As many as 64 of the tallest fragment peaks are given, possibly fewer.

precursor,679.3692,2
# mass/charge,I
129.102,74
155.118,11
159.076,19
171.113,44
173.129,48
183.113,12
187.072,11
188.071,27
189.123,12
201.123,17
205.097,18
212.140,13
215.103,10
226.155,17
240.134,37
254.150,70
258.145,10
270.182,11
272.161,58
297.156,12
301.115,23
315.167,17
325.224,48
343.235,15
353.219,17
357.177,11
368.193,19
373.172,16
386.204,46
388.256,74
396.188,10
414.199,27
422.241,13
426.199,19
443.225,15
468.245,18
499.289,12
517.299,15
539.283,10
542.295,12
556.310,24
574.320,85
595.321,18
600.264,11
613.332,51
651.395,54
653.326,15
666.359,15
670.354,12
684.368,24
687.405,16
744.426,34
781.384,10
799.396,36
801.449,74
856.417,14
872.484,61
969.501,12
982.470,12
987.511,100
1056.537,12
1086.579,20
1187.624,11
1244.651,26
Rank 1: IGTVDAGGIGEKAGL (near certain)
Mods: none
Elemental formula: C58H100N16O21
Monoisotopic mass: 1356.7249 Da
Mass error: -0.8 ppm
Bonds covered: 12 of 14
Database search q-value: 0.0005
From protein: Na(+)/H(+) exchange regulatory cofactor-like protein nrfl-1 (nrfl-1, G5EDM4)
Species: Caenorhabditis elegans
Fragment ions: y2 (189.12); y4 (388.26); y5 (517.30); y6 (574.32); y7 (687.41); y8 (744.43); y9 (801.45); y10 (872.48); y11 (987.51); y12 (1086.58); y13 (1187.62); y14 (1244.65); b2 (171.11); b3 (272.16); y5-H2O (499.29); y6-H2O (556.31); y11-H2O (969.50); b3-H2O (254.15); b4-H2O (353.22); b5-H2O (468.25); b6-H2O (539.28); b8-H2O (653.33); internal GT (159.08); internal TV-CO (173.13); internal TV-H2O (183.11); internal DA (187.07); internal TV (201.12); internal VD (215.10); internal EK-H2O (240.13); internal EK (258.15); internal GEK-H2O (297.16); internal DAGG (301.12); internal GEK (315.17); internal GIGE (357.18); internal GTVD (373.17); internal GEKA (386.20)

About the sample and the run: Taxon: Caenorhabditis elegans. Sample details: strain: syp-4::ha(ie29); gfp::cosa-1(meIs8); genotype: HA-tagged SYP-4, GFP-tagged COSA-1; material: meiotic nuclei from germline; time: young adult (48 hours after L1); medium: peptone-enriched nematode growth medium with E. coli OP50; treatment: bait: anti-HA antibody (SYP-4::HA); extract: anti-HA immunoprecipitation, in-gel digestion. Protease used: chymotrypsin.